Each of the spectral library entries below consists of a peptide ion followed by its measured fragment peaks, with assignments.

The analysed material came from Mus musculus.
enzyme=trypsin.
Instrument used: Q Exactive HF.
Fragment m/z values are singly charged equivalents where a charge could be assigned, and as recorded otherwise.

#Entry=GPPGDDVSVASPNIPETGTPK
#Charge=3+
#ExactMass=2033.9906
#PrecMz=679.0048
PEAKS
mz 146.063 intensity 1,
mz 147.113 intensity 2 y1,
mz 155.082 intensity 6 b2,
mz 167.081 intensity 2 int(SP-H2O),
mz 174.059 intensity 1,
mz 175.119 intensity 2,
mz 183.149 intensity 1,
mz 184.108 intensity 1 int(PN-CO),
mz 185.092 intensity 2 int(SP),
mz 187.144 intensity 7,
mz 199.108 intensity 3 int(TP),
mz 201.124 intensity 1,
mz 212.103 intensity 21 int(PN),
mz 215.139 intensity 2,
mz 227.103 intensity 2 int(PE),
mz 229.118 intensity 1,
mz 230.114 intensity 2,
mz 244.166 intensity 10 y2,
mz 276.138 intensity 1,
mz 299.136 intensity 1 int(SPN),
mz 325.188 intensity 3 int(PNI),
mz 367.161 intensity 2 int(PPGD),
mz 384.225 intensity 2 y4-H2O,
mz 385.136 intensity 1 int(PGDD),
mz 395.169 intensity 2,
mz 412.221 intensity 2 int(SPNI),
mz 424.182 intensity 1 b5,
mz 468.209 intensity 7,
mz 482.190 intensity 4 int(PPGDD),
mz 486.220 intensity 5 int(PETGT),
mz 491.243 intensity 1,
mz 503.283 intensity 7 y5,
mz 515.269 intensity 2,
mz 521.200 intensity 2 b6-H2O,
mz 536.842 intensity 3,
mz 539.207 intensity 1 b6,
mz 545.287 intensity 1,
mz 581.255 intensity 2 int(PPGDDV),
mz 609.349 intensity 5,
mz 624.112 intensity 1,
mz 632.325 intensity 5 y6,
mz 638.279 intensity 2 b7,
mz 641.958 intensity 1,
mz 647.337 intensity 1 y13-NH3^2,
mz 651.800 intensity 1,
mz 707.301 intensity 6 b8-H2O,
mz 710.396 intensity 2,
mz 711.368 intensity 9 y7-H2O,
mz 719.359 intensity 3,
mz 725.313 intensity 2 b8,
mz 729.378 intensity 100 y7,
mz 729.550 intensity 1,
mz 735.339 intensity 1,
mz 806.369 intensity 1 b9-H2O,
mz 808.375 intensity 3,
mz 818.424 intensity 3,
mz 822.418 intensity 1,
mz 824.379 intensity 6 b9,
mz 842.462 intensity 6 y8,
mz 858.545 intensity 26,
mz 895.414 intensity 3 b10,
mz 898.420 intensity 2,
mz 914.488 intensity 2,
mz 956.506 intensity 1 y9,
mz 964.443 intensity 1 b11-H2O,
mz 965.435 intensity 2,
mz 982.448 intensity 2 b11,
mz 998.214 intensity 2,
mz 1036.536 intensity 1 y10-NH3,
mz 1046.539 intensity 1,
mz 1053.561 intensity 23 y10,
mz 1073.590 intensity 2,
mz 1089.567 intensity 3,
mz 1135.765 intensity 1,
mz 1140.594 intensity 1 y11,
mz 1174.588 intensity 1,
mz 1175.531 intensity 2 b13-H2O,
mz 1186.621 intensity 42,
mz 1193.547 intensity 5 b13,
mz 1211.630 intensity 1 y12,
mz 1261.322 intensity 1,
mz 1356.629 intensity 4,
mz 1538.432 intensity 1
//
Estimated confidence: high, 98%

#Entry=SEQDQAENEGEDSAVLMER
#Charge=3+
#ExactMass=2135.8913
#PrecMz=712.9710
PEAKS
mz 159.076 intensity 3 int(SA),
mz 159.092 intensity 2,
mz 173.092 intensity 3 int(AE-CO),
mz 175.119 intensity 23 y1,
mz 181.061 intensity 2,
mz 185.056 intensity 3,
mz 185.165 intensity 2 int(VL-CO),
mz 187.071 intensity 12 int(EG),
mz 189.087 intensity 12 a2,
mz 199.071 intensity 6 b2-H2O,
mz 201.087 intensity 2 int(AE),
mz 213.160 intensity 2 int(VL),
mz 215.139 intensity 2,
mz 216.098 intensity 2 int(QD-CO),
mz 217.082 intensity 15 b2,
mz 217.138 intensity 1,
mz 225.123 intensity 2,
mz 226.082 intensity 9,
mz 227.066 intensity 7,
mz 240.098 intensity 1,
mz 242.150 intensity 2,
mz 244.092 intensity 30 int(QD),
mz 287.135 intensity 4 y2-NH3,
mz 298.103 intensity 2,
mz 301.113 intensity 2 int(NEG),
mz 304.161 intensity 14 y2,
mz 306.160 intensity 2,
mz 314.099 intensity 3,
mz 315.130 intensity 9 int(DQA),
mz 338.098 intensity 2,
mz 345.140 intensity 11 b3,
mz 355.125 intensity 13,
mz 358.851 intensity 1,
mz 369.787 intensity 1,
mz 371.119 intensity 3,
mz 372.151 intensity 8 int(QDQ),
mz 395.119 intensity 2,
mz 413.128 intensity 2,
mz 416.177 intensity 1,
mz 418.175 intensity 2 y3-NH3,
mz 426.161 intensity 3,
mz 435.202 intensity 49 y3,
mz 443.189 intensity 2 int(QDQA),
mz 444.172 intensity 2 int(DQAE),
mz 452.253 intensity 1,
mz 460.166 intensity 10 b4,
mz 477.195 intensity 3,
mz 489.433 intensity 1,
mz 500.160 intensity 1,
mz 533.213 intensity 1,
mz 545.186 intensity 2,
mz 548.285 intensity 100 y4,
mz 554.221 intensity 3,
mz 555.205 intensity 1,
mz 570.215 intensity 5 b5-H2O,
mz 571.198 intensity 2 b5-NH3,
mz 588.228 intensity 11 b5,
mz 598.334 intensity 1,
mz 641.254 intensity 2 b6-H2O,
mz 642.237 intensity 2 b6-NH3,
mz 647.354 intensity 85 y5,
mz 659.264 intensity 13 b6,
mz 662.146 intensity 2,
mz 664.782 intensity 1,
mz 702.261 intensity 2,
mz 718.389 intensity 36 y6,
mz 762.898 intensity 1,
mz 771.274 intensity 2 b7-NH3,
mz 788.303 intensity 9 b7,
mz 805.423 intensity 54 y7,
mz 809.008 intensity 2,
mz 902.350 intensity 4 b8,
mz 902.436 intensity 7 y8-H2O,
mz 920.449 intensity 72 y8,
mz 1031.481 intensity 2 y9-H2O,
mz 1049.497 intensity 11 y9,
mz 1089.504 intensity 4,
mz 1092.501 intensity 2,
mz 1106.515 intensity 40 y10,
mz 1111.506 intensity 2,
mz 1236.550 intensity 2,
mz 1239.589 intensity 2,
mz 1665.923 intensity 2,
mz 1692.713 intensity 2
//
Estimated confidence: high, 99%